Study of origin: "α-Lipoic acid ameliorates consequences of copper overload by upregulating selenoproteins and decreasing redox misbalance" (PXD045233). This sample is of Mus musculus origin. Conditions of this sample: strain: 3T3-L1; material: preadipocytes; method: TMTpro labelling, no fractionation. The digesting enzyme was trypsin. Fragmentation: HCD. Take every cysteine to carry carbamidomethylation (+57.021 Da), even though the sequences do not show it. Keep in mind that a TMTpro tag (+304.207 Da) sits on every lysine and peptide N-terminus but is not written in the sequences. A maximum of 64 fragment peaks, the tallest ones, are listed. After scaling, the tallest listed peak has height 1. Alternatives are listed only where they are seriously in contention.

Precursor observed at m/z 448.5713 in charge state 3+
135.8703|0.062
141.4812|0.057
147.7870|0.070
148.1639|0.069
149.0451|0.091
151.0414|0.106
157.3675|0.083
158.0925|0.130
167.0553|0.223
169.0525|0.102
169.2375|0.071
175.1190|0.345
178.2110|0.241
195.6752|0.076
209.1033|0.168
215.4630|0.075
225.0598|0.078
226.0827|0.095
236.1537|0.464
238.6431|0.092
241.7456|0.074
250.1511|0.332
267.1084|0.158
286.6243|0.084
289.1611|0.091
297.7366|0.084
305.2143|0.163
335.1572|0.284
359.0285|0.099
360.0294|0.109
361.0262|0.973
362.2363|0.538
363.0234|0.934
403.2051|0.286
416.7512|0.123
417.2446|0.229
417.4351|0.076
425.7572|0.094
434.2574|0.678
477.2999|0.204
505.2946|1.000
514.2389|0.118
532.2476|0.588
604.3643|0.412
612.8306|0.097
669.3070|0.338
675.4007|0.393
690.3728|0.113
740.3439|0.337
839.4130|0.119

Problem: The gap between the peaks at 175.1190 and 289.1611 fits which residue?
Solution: Gap of 114.0421 observed, consistent with residue mass 114.0429 for asparagine (N).

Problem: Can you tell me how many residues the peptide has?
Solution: Length: 9 residues.

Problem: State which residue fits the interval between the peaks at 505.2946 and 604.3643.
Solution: The observed gap, 99.0697, agrees with the residue mass of valine (V), 99.0684.

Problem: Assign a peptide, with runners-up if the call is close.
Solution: {"EAVAHENNR": "very high, 99%"}

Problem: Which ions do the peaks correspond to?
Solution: 505.2946 b2, 434.2574 b1, 532.2476 y4, 604.3643 b3, 675.4007 b4, 175.1190 y1, 669.3070 y5, 740.3439 y6, 403.2051 y3, 335.1572 y5++, 477.2999 a2, 209.1033 AH internal, 305.2143 intact tag, 267.1084 HE internal, 158.0925 y1-NH3, 839.4130 y7, 514.2389 y4-H2O, 289.1611 y2

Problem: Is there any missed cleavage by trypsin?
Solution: No missed sites.

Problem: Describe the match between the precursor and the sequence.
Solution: With a calculated m/z of 448.5711, the error comes to +0.5 ppm.

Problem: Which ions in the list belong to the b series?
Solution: b1, b2, b3 and b4.

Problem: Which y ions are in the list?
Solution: y1, y2, y3, y4, y5, y6 and y7.